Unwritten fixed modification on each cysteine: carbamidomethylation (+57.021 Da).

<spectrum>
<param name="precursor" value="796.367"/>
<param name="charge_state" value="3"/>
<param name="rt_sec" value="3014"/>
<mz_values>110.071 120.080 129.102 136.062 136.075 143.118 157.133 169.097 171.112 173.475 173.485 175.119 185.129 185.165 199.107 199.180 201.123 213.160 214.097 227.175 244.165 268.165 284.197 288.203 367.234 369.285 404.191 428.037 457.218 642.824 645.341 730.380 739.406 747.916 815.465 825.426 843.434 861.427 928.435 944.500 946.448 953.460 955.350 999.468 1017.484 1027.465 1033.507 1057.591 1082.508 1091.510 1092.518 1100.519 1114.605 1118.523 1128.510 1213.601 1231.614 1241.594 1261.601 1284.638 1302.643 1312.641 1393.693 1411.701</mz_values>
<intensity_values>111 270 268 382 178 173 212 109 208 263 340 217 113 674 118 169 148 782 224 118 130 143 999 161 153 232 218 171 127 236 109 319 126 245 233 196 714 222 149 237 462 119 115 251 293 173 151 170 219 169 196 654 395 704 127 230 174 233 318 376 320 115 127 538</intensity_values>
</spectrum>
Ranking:
- MPSAVGYQPT(ph)LATEMGQLQER (prob. 0.15)
- MPSAVGY(ph)QPTLATEMGQLQER (prob. 0.15)
- MPS(ph)AVGYQPTLATEMGQLQER (prob. 0.05)
- another sequence or form (prob. 0.65)
The peaks do not settle the modification site.
Peak annotations (top candidate):
mz,ion
136.075,immonium Y
175.119,y1
730.380,y6
861.427,y7
1027.465,y18-H2O^2
1091.510,y9
1092.518,y9 13C
1128.510,y20^2

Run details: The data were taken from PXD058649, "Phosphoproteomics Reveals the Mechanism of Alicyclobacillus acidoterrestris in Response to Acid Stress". Organism: Alicyclobacillus acidoterrestris. Recorded for this sample: material: cells; medium: AAM medium. Protein cleavage by trypsin. Mass spectrometer: Q Exactive HF. Fragmentation method: HCD.